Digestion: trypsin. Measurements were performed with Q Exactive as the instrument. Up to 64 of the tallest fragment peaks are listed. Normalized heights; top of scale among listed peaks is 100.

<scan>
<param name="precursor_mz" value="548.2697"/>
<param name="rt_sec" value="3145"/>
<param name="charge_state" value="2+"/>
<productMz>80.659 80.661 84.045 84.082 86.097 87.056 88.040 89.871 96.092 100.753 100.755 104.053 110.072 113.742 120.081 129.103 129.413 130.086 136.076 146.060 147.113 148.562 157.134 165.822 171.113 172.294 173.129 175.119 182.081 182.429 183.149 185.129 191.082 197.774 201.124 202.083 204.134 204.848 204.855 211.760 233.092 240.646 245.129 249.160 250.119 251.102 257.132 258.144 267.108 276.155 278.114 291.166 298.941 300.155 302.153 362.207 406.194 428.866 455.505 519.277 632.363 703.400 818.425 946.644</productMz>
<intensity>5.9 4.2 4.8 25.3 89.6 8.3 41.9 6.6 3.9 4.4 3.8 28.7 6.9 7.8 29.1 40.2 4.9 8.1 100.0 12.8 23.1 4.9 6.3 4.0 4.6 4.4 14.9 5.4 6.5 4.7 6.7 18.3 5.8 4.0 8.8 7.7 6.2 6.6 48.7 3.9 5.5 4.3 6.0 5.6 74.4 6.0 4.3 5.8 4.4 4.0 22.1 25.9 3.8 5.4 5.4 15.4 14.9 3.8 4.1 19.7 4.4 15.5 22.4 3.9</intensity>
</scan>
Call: NYDAILDSGK
Confidence in the match: 99%
Mods: none; Elemental formula: C47H74N12O18; Mass error: +0.4 ppm; Intensity explained: 62%; Cleavages seen: 8 of 9; Observed mass: 1094.525 Da; Order taken from the database: N1-Y2
What each peak is:
imm(K-NH3) 84.082
imm(L/I) 86.097
a1 87.056
imm(D) 88.040
y1-H2O 129.103
y1-NH3 130.086
imm(Y) 136.076
y1 147.113
int(AI-CO) 157.134
int(AI) 185.129
y2 204.134
a2 250.119
b2 278.114
y3 291.166
int(DAI) 300.155
y4 406.194
y5 519.277
y6 632.363
y7 703.400
y8 818.425